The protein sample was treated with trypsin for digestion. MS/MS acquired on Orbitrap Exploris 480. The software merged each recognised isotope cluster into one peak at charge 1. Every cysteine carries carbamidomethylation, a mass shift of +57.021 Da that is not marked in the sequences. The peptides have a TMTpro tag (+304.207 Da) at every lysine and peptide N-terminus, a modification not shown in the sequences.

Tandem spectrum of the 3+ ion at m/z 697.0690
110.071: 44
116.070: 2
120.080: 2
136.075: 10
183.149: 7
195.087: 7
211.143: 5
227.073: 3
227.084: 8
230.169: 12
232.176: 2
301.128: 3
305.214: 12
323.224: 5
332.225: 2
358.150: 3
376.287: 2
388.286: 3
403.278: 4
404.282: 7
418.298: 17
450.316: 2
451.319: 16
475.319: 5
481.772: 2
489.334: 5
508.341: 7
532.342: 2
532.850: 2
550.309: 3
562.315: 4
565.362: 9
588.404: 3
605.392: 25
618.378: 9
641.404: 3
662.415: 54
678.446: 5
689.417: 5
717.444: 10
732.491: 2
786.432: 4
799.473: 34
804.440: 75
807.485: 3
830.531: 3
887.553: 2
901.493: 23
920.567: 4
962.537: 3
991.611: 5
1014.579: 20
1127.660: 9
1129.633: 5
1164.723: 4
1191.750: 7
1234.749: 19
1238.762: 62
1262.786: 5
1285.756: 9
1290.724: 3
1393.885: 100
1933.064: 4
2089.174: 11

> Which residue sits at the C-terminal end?
Residue: lysine (K).

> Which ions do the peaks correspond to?
y1 +K (451.32), y2 +G (508.34), y3 +P (605.39), y4 +G (662.42), y5 +H (799.47), y6 +Y (962.54), y6(2+) (481.77), y9 +PIL (1285.76), b1 +L (418.30), b2 +A (489.33), b3 +E (618.38), b4 +A (689.42), b5 +D (804.44), b6 +P (901.49), b7 +I (1014.58), b8 +L (1127.66), b9 +Y (1290.72), b5-H2O (786.43), internal PI-CO (183.15), internal HG (195.09), internal PI (211.14), internal YH (301.13), internal YHG (358.15), imm(H) (110.07), imm(Y) (136.08), intact tag (305.21)

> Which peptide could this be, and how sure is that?
LAEADPILYHGPGK, probability 99%

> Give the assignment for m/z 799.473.
What appears at m/z 799.473 is y5, namely the last 5 residues (HGPGK), charge 1+.

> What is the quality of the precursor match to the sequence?
A theoretical m/z of 697.0694 puts the error at -0.6 ppm.